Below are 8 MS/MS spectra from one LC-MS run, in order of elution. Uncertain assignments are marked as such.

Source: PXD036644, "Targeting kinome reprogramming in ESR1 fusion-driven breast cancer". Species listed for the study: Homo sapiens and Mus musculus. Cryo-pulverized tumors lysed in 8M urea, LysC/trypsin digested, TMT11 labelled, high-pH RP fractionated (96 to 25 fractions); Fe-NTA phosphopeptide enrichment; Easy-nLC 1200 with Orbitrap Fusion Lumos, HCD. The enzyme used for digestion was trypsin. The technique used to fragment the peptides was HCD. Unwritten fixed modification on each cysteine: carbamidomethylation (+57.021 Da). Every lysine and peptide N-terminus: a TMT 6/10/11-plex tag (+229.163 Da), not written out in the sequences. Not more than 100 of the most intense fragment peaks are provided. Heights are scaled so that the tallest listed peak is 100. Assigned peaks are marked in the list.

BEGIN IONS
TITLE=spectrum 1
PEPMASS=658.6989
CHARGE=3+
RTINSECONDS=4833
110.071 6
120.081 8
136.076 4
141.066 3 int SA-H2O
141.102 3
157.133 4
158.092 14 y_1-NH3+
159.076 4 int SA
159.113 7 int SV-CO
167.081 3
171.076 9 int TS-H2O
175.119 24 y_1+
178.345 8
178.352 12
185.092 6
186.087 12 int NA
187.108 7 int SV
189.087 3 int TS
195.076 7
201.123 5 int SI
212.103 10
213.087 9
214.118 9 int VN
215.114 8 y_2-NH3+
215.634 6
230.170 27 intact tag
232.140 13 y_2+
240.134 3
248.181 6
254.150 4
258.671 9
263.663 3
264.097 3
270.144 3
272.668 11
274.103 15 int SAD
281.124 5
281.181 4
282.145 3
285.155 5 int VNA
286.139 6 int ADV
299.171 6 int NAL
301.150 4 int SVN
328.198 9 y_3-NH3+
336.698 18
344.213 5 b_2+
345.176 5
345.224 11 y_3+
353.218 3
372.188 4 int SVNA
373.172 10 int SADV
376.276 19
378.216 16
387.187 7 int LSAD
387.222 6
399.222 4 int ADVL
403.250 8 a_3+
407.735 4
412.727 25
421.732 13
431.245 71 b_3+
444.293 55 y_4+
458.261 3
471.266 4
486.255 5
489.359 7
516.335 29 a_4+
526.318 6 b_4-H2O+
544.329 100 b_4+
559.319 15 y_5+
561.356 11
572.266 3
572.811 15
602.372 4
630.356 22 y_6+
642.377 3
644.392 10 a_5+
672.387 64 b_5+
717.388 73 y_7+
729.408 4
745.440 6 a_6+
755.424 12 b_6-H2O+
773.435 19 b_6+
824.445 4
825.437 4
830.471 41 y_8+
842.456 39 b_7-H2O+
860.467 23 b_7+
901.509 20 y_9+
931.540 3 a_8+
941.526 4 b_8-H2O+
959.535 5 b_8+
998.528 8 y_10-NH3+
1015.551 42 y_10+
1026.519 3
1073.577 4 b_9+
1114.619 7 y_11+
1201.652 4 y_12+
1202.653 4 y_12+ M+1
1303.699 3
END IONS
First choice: GGSIQTSVNALSADVLGR (confidence 99%)
Calculated mass: 1973.0745 Da; From protein: T-complex protein 1 subunit eta (CCT7, Q99832); Taxon: Homo sapiens; Order not shown by the fragments: G1-G2

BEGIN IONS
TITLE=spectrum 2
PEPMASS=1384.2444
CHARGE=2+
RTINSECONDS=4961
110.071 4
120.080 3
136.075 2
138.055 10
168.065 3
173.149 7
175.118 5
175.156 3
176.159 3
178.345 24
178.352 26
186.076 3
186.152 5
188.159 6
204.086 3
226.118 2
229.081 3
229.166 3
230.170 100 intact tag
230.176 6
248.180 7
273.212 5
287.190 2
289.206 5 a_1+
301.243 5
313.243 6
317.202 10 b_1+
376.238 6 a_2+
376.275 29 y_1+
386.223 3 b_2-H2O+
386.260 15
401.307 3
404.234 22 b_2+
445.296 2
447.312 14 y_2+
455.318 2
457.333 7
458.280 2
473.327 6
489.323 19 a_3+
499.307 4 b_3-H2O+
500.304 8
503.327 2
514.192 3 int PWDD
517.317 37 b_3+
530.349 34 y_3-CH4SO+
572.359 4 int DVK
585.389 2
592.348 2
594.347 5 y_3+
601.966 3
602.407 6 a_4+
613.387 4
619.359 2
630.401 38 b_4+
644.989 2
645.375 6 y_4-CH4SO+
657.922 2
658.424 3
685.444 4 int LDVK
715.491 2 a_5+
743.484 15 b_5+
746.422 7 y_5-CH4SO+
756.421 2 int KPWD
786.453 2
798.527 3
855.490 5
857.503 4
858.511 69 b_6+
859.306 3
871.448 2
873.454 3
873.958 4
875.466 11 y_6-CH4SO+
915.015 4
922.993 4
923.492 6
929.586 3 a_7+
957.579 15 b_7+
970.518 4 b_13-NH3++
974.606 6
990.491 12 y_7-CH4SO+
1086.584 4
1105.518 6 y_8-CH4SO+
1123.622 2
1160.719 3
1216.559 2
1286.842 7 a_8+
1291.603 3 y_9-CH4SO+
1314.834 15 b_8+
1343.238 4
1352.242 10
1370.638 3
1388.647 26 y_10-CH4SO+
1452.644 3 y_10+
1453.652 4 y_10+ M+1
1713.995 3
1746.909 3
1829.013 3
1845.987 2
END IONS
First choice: SSILLDVKPWDDETDM(ox)AK selected as M+1 (confidence 99%)
Calculated mass: 2765.4766 Da; From protein: Elongation factor 1-beta (EEF1B2, P24534); Taxon: Homo sapiens; Order not shown by the fragments: P9-D15

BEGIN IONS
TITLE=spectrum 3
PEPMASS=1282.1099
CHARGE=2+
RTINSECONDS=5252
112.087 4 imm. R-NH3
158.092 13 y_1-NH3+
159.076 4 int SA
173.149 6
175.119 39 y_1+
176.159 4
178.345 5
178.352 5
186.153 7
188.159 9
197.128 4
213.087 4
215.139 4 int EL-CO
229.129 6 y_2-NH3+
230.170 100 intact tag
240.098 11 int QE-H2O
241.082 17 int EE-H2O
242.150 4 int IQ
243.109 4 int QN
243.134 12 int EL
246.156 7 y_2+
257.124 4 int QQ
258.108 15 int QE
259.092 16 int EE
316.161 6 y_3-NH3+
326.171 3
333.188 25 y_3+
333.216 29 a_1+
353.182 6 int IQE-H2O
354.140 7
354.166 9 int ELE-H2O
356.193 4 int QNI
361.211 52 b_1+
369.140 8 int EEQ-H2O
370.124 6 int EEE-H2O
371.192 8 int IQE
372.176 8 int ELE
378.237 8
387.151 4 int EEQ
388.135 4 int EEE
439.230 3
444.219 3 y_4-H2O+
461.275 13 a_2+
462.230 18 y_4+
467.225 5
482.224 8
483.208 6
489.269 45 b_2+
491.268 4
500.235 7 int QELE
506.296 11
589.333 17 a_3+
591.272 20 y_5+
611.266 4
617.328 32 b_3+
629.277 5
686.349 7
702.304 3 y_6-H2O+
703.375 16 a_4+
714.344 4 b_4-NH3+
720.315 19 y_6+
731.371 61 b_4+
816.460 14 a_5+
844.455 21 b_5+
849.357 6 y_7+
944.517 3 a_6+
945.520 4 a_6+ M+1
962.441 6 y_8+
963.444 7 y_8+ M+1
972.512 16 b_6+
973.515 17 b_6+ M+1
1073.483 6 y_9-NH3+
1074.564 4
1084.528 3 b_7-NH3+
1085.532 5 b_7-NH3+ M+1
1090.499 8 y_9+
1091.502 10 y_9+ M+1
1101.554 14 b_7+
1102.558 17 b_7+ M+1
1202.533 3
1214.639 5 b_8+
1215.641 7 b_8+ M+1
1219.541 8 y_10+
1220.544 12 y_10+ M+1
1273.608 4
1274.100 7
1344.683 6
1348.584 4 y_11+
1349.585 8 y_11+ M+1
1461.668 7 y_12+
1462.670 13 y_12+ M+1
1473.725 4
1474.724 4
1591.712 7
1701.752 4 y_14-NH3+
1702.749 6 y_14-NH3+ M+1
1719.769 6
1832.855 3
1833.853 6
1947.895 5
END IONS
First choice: MQQNIQELEEQLEEEESAR selected as M+1 (confidence 60%)

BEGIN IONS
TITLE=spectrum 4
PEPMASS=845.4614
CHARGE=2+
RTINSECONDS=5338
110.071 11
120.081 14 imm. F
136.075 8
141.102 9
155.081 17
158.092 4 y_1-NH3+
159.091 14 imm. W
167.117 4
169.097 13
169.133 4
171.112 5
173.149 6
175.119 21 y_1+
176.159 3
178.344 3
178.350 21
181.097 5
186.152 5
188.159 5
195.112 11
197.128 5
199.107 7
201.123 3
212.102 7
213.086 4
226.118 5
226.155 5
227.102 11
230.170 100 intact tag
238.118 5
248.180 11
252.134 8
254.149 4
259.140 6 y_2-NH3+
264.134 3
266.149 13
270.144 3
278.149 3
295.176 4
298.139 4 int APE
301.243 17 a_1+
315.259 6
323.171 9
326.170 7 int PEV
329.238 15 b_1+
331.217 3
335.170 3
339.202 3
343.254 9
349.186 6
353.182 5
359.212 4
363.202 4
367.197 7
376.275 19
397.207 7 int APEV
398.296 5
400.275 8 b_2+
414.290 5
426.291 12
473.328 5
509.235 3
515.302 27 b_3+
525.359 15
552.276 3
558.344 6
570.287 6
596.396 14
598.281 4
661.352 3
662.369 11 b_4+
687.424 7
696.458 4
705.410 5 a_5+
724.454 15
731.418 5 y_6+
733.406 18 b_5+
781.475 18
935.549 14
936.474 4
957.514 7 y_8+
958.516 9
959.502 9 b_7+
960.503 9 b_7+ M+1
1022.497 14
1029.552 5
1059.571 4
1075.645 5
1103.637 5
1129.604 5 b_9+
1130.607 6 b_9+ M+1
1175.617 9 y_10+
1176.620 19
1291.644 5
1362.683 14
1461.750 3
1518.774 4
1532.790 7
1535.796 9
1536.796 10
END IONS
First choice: VADFAPEVAWVTR (confidence 99%)
Calculated mass: 1688.9089 Da; From protein: Bifunctional glutamate/proline--tRNA ligase (EPRS1, P07814); Taxon: Homo sapiens; Order not shown by the fragments: P6-E7, V8-A9, W10-T12

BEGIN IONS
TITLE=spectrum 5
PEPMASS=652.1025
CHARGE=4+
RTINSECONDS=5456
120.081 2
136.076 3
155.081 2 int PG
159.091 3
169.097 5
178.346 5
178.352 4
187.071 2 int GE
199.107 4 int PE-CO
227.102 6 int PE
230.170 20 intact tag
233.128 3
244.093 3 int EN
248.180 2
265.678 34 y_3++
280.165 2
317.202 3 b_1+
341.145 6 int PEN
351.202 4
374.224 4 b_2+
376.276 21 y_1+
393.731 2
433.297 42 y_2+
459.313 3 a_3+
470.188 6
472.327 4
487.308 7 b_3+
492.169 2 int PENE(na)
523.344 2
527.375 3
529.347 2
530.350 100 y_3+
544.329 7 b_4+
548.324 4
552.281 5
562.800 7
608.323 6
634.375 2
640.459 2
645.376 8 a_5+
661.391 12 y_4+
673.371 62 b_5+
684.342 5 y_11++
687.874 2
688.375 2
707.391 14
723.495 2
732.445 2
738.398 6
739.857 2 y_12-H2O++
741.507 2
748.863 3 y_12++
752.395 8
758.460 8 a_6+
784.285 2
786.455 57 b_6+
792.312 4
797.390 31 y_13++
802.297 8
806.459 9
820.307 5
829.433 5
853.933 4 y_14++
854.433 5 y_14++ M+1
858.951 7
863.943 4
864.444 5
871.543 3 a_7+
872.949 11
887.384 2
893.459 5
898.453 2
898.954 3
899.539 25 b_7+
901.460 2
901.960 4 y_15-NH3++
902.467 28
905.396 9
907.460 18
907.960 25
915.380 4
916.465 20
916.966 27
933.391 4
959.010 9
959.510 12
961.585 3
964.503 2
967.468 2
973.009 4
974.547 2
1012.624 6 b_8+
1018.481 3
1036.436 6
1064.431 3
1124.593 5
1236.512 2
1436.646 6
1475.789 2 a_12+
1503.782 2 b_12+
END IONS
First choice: SGLGELILPENEPGSSIMPGK with a sodium ion in place of a proton (+21.982 Da) (unlocalised) (confidence 90%)

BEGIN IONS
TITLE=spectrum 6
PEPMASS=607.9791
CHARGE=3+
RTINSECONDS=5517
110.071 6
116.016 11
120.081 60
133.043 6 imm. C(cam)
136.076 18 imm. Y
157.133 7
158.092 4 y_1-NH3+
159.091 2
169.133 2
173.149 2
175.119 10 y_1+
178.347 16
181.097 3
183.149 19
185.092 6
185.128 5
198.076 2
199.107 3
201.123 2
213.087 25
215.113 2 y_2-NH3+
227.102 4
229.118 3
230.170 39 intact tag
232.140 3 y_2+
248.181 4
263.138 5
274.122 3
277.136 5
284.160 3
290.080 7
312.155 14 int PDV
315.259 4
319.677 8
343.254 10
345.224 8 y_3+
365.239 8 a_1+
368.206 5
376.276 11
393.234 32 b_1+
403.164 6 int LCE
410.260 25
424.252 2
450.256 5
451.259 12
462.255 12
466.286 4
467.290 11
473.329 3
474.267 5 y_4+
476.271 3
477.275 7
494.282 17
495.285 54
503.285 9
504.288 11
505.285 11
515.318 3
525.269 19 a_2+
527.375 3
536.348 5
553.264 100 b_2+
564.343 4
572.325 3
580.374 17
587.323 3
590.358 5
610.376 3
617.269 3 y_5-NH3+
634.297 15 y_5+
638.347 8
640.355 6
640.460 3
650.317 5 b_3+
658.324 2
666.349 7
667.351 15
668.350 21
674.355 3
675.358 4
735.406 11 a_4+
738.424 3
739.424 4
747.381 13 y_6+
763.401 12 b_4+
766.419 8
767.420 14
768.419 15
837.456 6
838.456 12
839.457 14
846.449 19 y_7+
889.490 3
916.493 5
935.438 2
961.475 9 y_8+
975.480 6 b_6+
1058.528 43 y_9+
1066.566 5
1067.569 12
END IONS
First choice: YCPIPDVLCELGR selected as M+1 (confidence 99%)
Calculated mass: 1819.9164 Da; From protein: Peroxisomal bifunctional enzyme (EHHADH, Q08426); Taxon: Homo sapiens; Order not shown by the fragments: none

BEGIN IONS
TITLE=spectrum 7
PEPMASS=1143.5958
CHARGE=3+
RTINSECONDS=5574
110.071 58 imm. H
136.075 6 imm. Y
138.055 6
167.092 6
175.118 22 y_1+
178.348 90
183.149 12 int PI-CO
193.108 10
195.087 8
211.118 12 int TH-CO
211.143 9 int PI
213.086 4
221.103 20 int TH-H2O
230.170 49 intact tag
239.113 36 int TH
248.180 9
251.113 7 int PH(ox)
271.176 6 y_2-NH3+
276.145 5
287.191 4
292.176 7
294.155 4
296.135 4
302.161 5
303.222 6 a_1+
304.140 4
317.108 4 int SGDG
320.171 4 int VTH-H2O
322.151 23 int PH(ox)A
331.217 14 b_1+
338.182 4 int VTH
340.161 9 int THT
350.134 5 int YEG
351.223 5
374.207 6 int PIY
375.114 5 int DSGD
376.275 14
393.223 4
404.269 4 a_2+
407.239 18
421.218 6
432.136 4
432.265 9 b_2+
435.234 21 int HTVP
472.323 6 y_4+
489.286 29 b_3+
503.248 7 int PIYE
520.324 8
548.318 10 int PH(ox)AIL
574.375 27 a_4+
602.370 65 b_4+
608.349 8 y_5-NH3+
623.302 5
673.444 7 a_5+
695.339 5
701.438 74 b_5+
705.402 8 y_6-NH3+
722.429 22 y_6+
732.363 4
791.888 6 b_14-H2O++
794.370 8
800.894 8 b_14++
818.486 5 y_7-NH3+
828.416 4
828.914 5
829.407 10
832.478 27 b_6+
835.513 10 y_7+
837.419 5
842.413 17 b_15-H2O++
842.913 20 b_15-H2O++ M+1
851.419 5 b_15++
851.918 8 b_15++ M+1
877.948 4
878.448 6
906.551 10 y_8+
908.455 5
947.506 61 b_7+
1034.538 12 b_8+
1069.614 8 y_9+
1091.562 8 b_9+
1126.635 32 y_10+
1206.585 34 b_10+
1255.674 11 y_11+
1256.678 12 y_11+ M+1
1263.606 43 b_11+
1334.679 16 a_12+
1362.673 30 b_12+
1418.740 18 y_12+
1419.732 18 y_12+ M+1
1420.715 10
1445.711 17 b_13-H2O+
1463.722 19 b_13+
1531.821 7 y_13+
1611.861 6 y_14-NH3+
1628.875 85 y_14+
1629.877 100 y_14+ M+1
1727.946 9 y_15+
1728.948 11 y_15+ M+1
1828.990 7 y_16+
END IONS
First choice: TTGIVMDSGDGVTHTVPIYEGYALPH(ox)AILR (confidence 50%); else TTGIVMDSGDGVTHTVPIYEGYALP(ox)HAILR (confidence 25%)
The doubt is over which residue is modified.

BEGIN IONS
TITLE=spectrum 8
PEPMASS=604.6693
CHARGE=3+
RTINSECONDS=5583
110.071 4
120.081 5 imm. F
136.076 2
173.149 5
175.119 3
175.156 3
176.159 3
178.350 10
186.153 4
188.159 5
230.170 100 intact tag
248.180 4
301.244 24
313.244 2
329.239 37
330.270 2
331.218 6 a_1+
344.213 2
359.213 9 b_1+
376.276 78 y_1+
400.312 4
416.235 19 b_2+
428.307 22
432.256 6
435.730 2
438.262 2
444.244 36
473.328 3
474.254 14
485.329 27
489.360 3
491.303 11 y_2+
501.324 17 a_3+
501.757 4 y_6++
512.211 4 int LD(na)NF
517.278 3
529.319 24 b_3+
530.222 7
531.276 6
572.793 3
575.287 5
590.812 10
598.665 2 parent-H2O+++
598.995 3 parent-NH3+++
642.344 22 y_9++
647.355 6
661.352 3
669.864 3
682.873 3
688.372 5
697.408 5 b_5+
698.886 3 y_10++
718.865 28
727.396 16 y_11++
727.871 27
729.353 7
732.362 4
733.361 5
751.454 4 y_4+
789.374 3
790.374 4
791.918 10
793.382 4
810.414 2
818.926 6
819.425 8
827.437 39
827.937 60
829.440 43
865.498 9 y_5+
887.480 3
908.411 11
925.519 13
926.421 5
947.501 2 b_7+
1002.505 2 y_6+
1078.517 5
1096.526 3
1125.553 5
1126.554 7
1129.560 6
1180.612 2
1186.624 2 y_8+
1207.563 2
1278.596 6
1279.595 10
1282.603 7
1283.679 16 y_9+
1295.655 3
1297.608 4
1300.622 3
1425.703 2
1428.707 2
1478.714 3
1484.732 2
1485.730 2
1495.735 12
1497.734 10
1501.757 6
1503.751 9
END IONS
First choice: EGIPALDNFLDK, carrying a sodium ion in place of a proton (+21.982 Da) at an undetermined site (confidence 90%)